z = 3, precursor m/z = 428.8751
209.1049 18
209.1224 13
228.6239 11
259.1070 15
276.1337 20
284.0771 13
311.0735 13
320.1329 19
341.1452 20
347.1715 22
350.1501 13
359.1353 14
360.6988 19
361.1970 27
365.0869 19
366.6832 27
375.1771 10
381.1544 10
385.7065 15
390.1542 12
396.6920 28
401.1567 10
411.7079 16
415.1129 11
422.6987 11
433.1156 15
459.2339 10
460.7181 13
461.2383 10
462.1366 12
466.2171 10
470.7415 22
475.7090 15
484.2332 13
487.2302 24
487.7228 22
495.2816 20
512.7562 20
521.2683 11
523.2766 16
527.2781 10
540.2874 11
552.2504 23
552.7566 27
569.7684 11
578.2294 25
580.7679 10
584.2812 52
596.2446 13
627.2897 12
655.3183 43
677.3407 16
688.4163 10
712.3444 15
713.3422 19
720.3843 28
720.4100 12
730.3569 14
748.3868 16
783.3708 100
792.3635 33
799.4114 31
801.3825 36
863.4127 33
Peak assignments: y_5 at 390.15, y_8 at 730.36, y_9 at 801.38, b_2 at 276.13, b_3 at 347.17, b_4 at 484.23, b_11++ at 569.77, y_8-H2O at 712.34, y_9-H2O at 783.37, y_10-H2O++ at 460.72, b_2-NH3 at 259.11, b_4-H2O at 466.22, int. PAGD at 341.15
Ranked matches:
* FQAHASRPAGDGA	0.99
Formula: C54H81N19O18 | Theoretical neutral mass: 1283.6007 Da | Cleavages seen: 6 of 12 | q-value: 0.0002 | Precursor neutral mass: 1283.603 Da

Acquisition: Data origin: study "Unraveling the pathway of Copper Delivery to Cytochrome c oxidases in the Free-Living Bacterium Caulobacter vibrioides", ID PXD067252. Sampled organism(s): Caulobacter vibrioides NA1000. Sample conditions: strain: NA1000; material: whole cells. Peptides were generated by digestion with trypsin. Instrument for these spectra: timsTOF Pro.